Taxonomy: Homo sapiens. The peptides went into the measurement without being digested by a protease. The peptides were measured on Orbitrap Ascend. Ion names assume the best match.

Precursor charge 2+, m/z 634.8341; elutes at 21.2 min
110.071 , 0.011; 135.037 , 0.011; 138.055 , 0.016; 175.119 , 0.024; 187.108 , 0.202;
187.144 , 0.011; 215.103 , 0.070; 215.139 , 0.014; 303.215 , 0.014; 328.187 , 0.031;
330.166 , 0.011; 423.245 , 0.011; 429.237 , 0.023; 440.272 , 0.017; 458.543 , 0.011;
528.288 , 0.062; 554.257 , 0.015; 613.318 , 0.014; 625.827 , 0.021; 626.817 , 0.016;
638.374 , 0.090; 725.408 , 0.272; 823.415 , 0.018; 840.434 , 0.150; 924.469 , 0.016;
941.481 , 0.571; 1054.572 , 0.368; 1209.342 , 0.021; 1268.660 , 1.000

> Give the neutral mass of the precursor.
1267.654 Da, obtained as 2 × (m/z − 1.00728).

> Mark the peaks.
imm. H = 110.071, y1 = 175.119, a2 = 187.108, internal IT-CO = 187.144, b2 = 215.103, internal IT = 215.139, y2 = 303.215, b3 = 328.187, internal ITD = 330.166, y3-NH3 = 423.245, b4 = 429.237, y3 = 440.272, precursor-H2O++ = 625.827, y5 = 638.374, y6 = 725.408, y7-NH3 = 823.415, y7 = 840.434, y8 = 941.481, y9 = 1054.572, precursor = 1268.660

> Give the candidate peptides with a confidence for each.
DVITDSPTHKR
P(correct): 99%

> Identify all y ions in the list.
y1, y2, y3, y5, y6, y7, y8 and y9.

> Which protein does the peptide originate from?
HUWE1-associated protein modifying stress responses 1 (HAPSTR1, Q14CZ0), residues 261 to 271.

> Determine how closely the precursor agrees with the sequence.
The calculated m/z equals 634.8333; accordingly, the error equals +1.2 ppm.

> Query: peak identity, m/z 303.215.
Peak m/z 303.215 -> y2: the last 2 residues (KR), charge 1+.